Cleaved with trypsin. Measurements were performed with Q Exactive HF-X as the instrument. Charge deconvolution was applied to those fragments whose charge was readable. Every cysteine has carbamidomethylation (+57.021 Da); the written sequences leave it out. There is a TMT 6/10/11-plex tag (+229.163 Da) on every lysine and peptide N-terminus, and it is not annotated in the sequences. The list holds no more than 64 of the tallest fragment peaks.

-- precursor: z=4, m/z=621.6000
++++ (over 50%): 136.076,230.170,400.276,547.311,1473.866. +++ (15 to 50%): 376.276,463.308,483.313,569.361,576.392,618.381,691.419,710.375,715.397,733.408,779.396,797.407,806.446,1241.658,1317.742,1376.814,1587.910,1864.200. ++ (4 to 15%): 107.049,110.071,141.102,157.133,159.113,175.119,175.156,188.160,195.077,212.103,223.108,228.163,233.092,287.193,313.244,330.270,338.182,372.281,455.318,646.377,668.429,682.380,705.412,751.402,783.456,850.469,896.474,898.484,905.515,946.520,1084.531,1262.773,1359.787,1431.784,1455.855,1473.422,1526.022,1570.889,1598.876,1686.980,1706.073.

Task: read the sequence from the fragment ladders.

The precursor appears at m/z 621.6000 with charge 4+; its neutral mass is 2482.371 Da.

y series from the C-terminal end, starting value H2O + H+ (19.018):
y1 376.276: +357.258 = K(+229.16)
y2 463.308: +87.032 = S
y3 576.392: +113.084 = L/I
y4 691.419: +115.027 = D
y5 806.446: +115.027 = D
y6 905.515: +99.069 = V
y7 1262.773: +357.258 = K(+229.16)
y8 1376.814: +114.041 = N
y9 1473.866: +97.052 = P
y10 1587.910: +114.044 = N
y11 1686.980: +99.070 = V
Gap between the last y ion and the whole peptide (MH+): 796.40 = unidentified residues

b series read N-terminus first; origin at a proton (1.007):
b1 287.193: +286.186 = G with the terminal +229.16
b2 400.276: +113.083 = L/I
b3 547.311: +147.035 = M(+15.99)
b4 710.375: +163.064 = Y
b5 797.407: +87.032 = S
b6 896.474: +99.067 = V

The sequence assigned to this spectrum is GLM[Oxidation]YSVNPNKVDDLSK, and its computed mass is 2482.371 Da. Caveat: nothing in these steps tells L from I.

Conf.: 99%
Fragment assignments: imm(Y) 136.08 | internal NP 212.10 | whole tag 230.17 | b1 287.19 | a2 372.28 | y1 376.28 | b2 400.28 | y2 463.31 | b3-64 483.31 | b3 547.31 | internal PNK 569.36 | y3 576.39 | b4-64 646.38 | internal PNKV 668.43 | a4 682.38 | y4 691.42 | b4 710.38 | b5-64 733.41 | b5-18 779.40 | internal PNKVD 783.46 | b5 797.41 | y5 806.45 | b6 896.47 | internal PNKVDD 898.48 | y6 905.52 | b7-64 946.52 | y7 1262.77 | y8-17 1359.79 | y8 1376.81 | y9-18 1455.86 | y9 1473.87 | y10-17 1570.89 | y10 1587.91 | y11 1686.98